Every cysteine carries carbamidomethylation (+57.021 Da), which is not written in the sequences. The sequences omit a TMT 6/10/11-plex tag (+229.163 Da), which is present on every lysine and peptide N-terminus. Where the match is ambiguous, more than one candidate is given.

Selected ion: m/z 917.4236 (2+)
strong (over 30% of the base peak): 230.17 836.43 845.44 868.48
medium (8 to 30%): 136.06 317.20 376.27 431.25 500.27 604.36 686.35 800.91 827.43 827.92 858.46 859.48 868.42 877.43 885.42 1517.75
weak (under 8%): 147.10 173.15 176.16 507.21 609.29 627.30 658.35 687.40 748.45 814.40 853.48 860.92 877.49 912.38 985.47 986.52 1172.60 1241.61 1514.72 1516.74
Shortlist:
  SNS[Phospho]WQGNM[Oxidation]GGNK, high, 99%
Observed mass: 1832.833 Da
Peaks accounted for: {"intact tag": 230.17, "b1": 317.20, "y1": 376.27, "b2": 431.25, "b3-H3PO4": 500.27, "y4": 604.36, "b4-H3PO4": 686.35, "y5-CH4SO": 687.40, "b5-H3PO4": 814.40, "y7-CH4SO": 858.46, "precursor-H3PO4^2": 868.42, "precursor-CH4SO^2": 885.42, "b5": 912.38, "b7-H3PO4": 985.47, "y8-CH4SO": 986.52, "y9-CH4SO": 1172.60}

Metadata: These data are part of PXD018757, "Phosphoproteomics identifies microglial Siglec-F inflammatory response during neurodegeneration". The sample is from Mus musculus. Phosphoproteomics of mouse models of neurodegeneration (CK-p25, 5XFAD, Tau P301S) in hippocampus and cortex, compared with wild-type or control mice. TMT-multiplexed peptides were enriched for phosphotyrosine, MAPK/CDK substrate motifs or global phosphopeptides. Experimental condition: method: TMT labelled, phosphopeptide enrichment, LC-MS/MS. Proteolysis was carried out with trypsin. MS2 fragmentation method: HCD.